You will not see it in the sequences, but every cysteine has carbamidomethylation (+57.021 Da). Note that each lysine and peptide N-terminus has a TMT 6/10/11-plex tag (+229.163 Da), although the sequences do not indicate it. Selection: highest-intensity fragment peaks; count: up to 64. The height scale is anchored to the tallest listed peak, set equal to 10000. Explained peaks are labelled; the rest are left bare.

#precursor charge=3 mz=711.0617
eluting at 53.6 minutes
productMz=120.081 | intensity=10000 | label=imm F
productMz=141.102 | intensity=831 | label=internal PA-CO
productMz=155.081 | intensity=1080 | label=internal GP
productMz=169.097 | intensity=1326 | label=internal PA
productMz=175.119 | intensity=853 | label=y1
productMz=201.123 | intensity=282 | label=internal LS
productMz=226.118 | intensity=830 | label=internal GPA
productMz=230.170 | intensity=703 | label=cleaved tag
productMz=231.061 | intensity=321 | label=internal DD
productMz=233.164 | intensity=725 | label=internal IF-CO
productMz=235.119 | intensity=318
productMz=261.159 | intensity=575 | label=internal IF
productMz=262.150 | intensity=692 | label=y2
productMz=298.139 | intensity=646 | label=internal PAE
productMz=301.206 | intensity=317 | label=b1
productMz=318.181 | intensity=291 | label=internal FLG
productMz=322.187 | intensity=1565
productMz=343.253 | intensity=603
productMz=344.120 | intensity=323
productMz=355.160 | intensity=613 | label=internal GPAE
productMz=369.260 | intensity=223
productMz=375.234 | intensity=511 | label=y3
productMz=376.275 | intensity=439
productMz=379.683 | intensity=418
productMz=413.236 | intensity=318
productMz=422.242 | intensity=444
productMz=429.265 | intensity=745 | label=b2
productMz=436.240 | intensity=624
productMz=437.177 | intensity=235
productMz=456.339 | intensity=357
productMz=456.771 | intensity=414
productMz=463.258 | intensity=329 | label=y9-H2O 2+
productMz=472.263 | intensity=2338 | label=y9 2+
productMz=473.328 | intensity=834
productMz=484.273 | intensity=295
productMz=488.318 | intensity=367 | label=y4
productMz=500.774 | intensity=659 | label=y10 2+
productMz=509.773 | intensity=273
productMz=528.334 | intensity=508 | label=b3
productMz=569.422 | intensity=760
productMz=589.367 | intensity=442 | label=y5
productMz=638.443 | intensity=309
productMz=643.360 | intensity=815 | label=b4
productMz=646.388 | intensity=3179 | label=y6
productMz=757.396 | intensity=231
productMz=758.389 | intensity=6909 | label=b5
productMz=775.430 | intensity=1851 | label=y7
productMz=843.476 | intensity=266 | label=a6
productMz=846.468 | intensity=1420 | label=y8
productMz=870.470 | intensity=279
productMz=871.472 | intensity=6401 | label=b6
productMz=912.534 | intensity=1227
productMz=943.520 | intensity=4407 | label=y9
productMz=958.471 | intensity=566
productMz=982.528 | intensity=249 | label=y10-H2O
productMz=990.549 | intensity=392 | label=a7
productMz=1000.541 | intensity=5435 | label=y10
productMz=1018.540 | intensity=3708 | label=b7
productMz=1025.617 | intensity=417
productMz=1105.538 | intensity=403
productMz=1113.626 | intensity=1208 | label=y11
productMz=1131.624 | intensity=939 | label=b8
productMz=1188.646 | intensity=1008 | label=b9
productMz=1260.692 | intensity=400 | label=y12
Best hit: AQVDDIFLGPAEGTLLSR
Confidence: confident, 99%
Modified residues: only the fixed ones
Chemical formula: C92[13C]4H156N23[15N]O30
Calculated mass: 2130.1524 Da
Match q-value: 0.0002

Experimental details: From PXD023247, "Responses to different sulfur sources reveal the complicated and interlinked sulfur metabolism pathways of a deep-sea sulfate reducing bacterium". The analysed material came from Oceanidesulfovibrio marinus. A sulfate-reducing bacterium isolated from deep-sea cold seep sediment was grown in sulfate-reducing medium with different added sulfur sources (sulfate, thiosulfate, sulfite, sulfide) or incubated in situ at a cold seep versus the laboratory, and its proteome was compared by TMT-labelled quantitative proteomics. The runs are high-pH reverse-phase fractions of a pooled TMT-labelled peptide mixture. Digestion enzyme: trypsin. Fragmentation was carried out by HCD, with Q Exactive Plus as the instrument.